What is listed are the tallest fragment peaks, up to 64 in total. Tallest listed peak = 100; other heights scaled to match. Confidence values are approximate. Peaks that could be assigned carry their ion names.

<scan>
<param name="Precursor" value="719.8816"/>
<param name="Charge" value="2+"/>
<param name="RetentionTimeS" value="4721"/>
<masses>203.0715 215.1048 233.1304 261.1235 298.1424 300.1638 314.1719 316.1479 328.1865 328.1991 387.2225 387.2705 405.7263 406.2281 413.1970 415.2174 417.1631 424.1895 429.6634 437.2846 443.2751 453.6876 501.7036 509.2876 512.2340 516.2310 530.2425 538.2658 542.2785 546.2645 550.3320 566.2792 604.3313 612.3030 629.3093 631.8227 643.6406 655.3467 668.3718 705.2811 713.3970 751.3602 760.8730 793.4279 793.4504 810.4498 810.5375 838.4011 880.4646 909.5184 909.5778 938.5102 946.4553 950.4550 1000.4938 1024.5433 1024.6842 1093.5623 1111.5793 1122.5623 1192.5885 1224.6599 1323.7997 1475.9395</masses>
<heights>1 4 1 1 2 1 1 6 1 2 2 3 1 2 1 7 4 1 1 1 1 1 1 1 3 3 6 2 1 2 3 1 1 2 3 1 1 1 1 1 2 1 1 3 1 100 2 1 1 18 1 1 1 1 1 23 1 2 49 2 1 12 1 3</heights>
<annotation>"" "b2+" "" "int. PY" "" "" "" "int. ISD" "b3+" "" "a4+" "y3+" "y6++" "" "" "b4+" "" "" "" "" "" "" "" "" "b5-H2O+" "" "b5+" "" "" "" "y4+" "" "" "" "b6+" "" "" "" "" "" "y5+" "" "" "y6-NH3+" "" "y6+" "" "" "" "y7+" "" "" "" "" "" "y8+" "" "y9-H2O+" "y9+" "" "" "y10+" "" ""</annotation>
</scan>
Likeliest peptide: DVISDVPYYIVR
Estimated probability: 99%
PTMs: none | Chemical formula: C67H103N15O20 | Theoretical neutral mass: 1437.7504 Da | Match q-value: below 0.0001 | Protein match: Zona pellucida glycoprotein d (LOC115197451, A0A673XJA7) | Position in protein: 104-115 | Observed mass: 1437.749 Da

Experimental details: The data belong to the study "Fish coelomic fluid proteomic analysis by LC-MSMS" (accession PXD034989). Proteolysis was carried out with trypsin. The instrument was timsTOF Pro.